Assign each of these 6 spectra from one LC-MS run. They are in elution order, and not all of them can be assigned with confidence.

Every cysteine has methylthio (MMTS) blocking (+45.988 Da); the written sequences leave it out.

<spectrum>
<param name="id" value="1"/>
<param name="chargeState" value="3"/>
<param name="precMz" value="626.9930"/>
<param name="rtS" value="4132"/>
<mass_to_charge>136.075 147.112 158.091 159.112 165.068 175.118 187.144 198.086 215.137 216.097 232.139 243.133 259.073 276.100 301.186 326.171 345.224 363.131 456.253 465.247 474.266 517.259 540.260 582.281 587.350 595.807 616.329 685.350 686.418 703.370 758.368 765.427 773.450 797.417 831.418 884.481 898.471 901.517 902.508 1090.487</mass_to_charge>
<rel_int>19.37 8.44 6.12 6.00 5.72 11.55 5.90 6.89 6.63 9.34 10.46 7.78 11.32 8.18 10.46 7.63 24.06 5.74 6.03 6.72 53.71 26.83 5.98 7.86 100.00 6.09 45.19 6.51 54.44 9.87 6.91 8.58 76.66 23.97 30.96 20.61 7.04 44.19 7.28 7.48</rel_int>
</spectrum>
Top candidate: KTESAVSQM[Oxidation]QSVIELGR
Assignment confidence: 99%
Modified residues: oxidation on M9
Matched intensity: 76%
Annotated peaks:
- y5, 587.350
- y7, 773.450
- y6, 686.418
- y4, 474.266
- b6, 616.329
- y8, 901.517
- b8, 831.418
- b5, 517.259
- y3, 345.224
- y8-NH3, 884.481
- y1, 175.118
- y2, 232.139
- SQ internal, 216.097
- QM[Oxidation] internal, 276.100
- IE internal, 243.133
- SQ-H2O internal, 198.086
- IE-CO internal, 215.137
- b7-H2O, 685.350
- y1-NH3, 158.091
- y4-H2O, 456.253
- SQM[Oxidation] internal, 363.131

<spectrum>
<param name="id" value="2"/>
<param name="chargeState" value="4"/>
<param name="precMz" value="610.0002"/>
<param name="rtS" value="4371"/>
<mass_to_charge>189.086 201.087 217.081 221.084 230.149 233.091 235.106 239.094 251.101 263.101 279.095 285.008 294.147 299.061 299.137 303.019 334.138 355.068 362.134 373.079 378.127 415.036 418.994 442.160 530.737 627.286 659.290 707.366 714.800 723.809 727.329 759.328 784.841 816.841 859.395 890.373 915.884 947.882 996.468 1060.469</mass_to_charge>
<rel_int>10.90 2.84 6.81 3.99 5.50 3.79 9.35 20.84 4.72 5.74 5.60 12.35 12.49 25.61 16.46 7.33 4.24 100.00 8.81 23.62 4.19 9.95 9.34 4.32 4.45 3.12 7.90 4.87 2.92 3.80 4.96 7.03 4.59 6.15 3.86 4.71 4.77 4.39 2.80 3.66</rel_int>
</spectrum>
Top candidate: DTYYDFDAEAADHKQEEDM[Oxidation]K
Assignment confidence: 99%
Modified residues: oxidation on M19
Matched intensity: 31%
Annotated peaks:
- y2, 294.147
- a2, 189.086
- b3-H2O, 362.134
- y11++, 659.290
- y13++, 759.328
- b2, 217.081
- y14++, 816.841
- y2-CH4SO, 230.149
- y13-CH4SO++, 727.329
- y16-CH4SO++, 915.884
- y15++, 890.373
- y14-CH4SO++, 784.841
- y8++, 530.737
- y16++, 947.882
- YYD internal, 442.160
- FDA internal, 334.138
- DFD internal, 378.127
- y12++, 723.809
- y8, 1060.469
- y11-CH4SO++, 627.286
- y12-H2O++, 714.800
- y8-CH4SO, 996.468

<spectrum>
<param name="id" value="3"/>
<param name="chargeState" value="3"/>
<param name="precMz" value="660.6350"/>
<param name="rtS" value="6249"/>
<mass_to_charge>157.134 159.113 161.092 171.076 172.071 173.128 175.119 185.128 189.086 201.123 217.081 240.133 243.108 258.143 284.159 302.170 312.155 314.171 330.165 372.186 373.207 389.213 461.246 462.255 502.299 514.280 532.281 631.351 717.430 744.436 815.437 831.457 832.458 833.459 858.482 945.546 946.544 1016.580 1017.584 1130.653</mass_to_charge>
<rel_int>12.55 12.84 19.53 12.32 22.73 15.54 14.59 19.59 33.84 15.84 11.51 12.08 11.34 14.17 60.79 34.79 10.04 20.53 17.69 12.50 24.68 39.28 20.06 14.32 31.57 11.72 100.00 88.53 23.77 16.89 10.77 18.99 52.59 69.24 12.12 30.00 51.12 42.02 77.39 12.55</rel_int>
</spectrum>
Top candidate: GNIDGNVSCSENLVANTAR
Assignment confidence: 90%
Modified residues: only the fixed ones
Matched intensity: 24%
Annotated peaks:
- y5, 532.281
- y6, 631.351
- b2, 172.071
- y4, 461.246
- y7, 744.436
- y1, 175.119
- y8, 858.482

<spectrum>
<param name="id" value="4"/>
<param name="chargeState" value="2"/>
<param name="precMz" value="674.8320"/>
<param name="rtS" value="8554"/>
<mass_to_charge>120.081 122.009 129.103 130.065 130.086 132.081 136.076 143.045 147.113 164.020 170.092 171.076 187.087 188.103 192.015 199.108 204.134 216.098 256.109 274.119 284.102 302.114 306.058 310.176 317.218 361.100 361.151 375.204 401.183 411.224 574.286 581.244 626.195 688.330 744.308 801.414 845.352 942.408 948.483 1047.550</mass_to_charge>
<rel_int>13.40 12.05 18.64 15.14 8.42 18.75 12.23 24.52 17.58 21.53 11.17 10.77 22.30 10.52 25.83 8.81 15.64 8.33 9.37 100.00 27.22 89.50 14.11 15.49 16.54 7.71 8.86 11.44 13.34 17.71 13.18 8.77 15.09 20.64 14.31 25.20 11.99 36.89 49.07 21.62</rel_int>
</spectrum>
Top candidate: DWVFINYTYK
Assignment confidence: 50%
Other candidates: DWVFLNYTYK, probability 50%
Leucine and isoleucine cannot be told apart here.
Annotated peaks (best match):
- a2, 274.119
- b2, 302.114
- y7, 948.483
- b2-H2O, 284.102
- y6, 801.414
- y8, 1047.550
- y5, 688.330
- y1-H2O, 129.103
- y3, 411.224
- y1, 147.113
- y2, 310.176
- immonium F, 120.081
- b3, 401.183
- y4, 574.286
- immonium Y, 136.076
- FIN internal, 375.204
- y1-NH3, 130.086

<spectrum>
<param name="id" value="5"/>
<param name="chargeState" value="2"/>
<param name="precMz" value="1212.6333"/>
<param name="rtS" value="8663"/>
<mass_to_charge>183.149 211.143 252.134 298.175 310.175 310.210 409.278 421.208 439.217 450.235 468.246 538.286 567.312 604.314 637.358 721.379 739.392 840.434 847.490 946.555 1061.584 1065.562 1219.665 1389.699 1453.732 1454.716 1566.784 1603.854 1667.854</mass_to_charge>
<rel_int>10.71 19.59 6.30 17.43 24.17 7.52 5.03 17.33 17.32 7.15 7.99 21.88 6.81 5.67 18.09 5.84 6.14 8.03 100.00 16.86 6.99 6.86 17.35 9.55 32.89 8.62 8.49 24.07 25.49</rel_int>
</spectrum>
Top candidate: ATPLSSTVTLSM[Oxidation]SADVPLVVEYK
Assignment confidence: 99%
Modified residues: oxidation on M12
Matched intensity: 86%
Annotated peaks:
- y7, 847.490
- y13, 1453.732
- y15, 1667.854
- y2, 310.175
- y15-CH4SO, 1603.854
- y4, 538.286
- PL internal, 211.143
- y5, 637.358
- PLS internal, 298.175
- y11, 1219.665
- y3-H2O, 421.208
- y3, 439.217
- y8, 946.555
- PL-CO internal, 183.149
- b9-H2O, 840.434
- VPL internal, 310.210
- y9, 1061.584
- b3-H2O, 252.134
- b8-H2O, 739.392
- VPLV internal, 409.278

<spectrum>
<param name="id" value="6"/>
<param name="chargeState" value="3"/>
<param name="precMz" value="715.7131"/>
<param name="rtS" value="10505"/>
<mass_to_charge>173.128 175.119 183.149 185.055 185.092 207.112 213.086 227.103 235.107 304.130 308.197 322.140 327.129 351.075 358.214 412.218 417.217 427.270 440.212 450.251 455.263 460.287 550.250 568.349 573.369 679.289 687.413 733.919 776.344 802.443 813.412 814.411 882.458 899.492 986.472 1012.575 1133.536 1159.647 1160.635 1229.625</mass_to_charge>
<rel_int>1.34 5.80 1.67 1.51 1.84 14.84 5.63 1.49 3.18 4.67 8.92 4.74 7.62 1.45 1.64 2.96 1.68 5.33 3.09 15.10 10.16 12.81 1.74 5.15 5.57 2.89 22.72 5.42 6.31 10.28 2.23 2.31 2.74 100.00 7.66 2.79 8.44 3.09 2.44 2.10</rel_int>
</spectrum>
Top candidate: SFSLDEPPLFIPDNIATIR
Assignment confidence: 99%
Modified residues: none
Matched intensity: 89%
Annotated peaks:
- y8, 899.492
- y6, 687.413
- y8++, 450.251
- a2, 207.112
- y4, 460.287
- y7, 802.443
- PPLF internal, 455.263
- PPL internal, 308.197
- b9, 986.472
- PDN internal, 327.129
- b7, 776.344
- y1, 175.119
- PD internal, 213.086
- y5, 573.369
- y13++, 733.919
- PPLFI internal, 568.349
- b3, 322.140
- b3-H2O, 304.130
- b2, 235.107
- IPDN internal, 440.212
- y10, 1159.647
- b6, 679.289
- y9, 1012.575
- y8-NH3, 882.458
- PD-CO internal, 185.092
- b5, 550.250
- PLF internal, 358.214
- EP internal, 227.103

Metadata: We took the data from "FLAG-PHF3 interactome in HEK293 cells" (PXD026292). Organism of origin: Homo sapiens. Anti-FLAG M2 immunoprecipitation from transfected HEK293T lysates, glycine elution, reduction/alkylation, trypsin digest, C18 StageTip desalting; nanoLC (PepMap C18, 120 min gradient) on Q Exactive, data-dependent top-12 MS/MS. Conditions of this sample: strain: HEK293T; material: cells (anti-FLAG immunoprecipitate); time: 48 h after transfection; extract: glycine eluate, trypsin digest. Proteolysis: trypsin. Note that the data were acquired on Q Exactive with HCD fragmentation.